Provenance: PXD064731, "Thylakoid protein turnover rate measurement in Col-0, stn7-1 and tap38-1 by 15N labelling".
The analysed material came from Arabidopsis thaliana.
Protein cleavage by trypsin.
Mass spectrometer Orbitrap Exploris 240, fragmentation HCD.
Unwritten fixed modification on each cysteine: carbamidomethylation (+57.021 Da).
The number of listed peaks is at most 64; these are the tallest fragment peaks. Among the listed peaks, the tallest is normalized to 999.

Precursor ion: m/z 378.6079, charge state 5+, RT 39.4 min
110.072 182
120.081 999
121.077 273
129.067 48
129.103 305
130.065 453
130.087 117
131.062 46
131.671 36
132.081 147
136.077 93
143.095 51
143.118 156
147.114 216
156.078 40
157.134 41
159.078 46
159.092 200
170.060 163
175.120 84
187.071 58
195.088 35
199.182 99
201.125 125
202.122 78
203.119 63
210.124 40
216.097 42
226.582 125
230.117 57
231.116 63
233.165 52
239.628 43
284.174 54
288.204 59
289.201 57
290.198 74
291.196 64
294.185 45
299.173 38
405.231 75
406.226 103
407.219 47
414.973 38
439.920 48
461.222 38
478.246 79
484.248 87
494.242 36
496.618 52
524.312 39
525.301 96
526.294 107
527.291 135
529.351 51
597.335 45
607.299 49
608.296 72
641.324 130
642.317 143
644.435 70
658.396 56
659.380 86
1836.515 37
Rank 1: TNWGIGHGIKDILEAHK (probable, 90%)
Chemical formula: C85H133N25O24
Monoisotopic mass: 1887.9955 Da
Error: +4.0 ppm
Intensity explained: 23%
Bonds covered: 7 of 16
Observed mass: 1888.003 Da
Peak identities:
* 110.072 = imm H
* 129.103 = y1-H2O
* 130.087 = y1-NH3
* 147.114 = y1
* 159.092 = imm W
* 216.097 = b2
* 284.174 = y2
* 299.173 = y5(2+)
* 439.920 = y12(3+)
* 484.248 = y4
* 496.618 = y14(3+)
* 525.301 = y9-NH3(2+)
* 597.335 = y5
* 659.380 = y12(2+)